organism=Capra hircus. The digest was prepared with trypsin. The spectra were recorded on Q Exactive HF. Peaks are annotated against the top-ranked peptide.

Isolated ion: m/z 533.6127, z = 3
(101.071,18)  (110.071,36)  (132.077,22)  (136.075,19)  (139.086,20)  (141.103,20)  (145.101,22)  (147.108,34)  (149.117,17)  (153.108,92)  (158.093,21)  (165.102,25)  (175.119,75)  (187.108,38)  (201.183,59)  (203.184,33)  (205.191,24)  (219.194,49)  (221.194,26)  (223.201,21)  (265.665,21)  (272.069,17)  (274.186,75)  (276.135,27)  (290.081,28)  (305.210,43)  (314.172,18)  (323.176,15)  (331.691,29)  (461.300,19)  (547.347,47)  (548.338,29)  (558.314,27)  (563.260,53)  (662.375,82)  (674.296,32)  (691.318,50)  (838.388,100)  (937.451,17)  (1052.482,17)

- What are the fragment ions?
  175.119  y_1+
274.186  y_2+
563.260  y_4+
691.318  y_5+
838.388  y_6+
937.451  y_7+
1052.482  y_8+
547.347  b_2+
662.375  b_3+
331.691  b_3++
158.093  y_1-NH3+
674.296  y_5-NH3+
265.665  b_2-NH3++
323.176  b_3-NH3++
272.069  int. C[Carbamidomethyl]E-H2O
276.135  int. FQ
290.081  int. C[Carbamidomethyl]E
101.071  imm(Q)
305.210  cleaved tag

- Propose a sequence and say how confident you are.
  NK[iTRAQ8plex]DVFQC[Carbamidomethyl]EVR (near certain)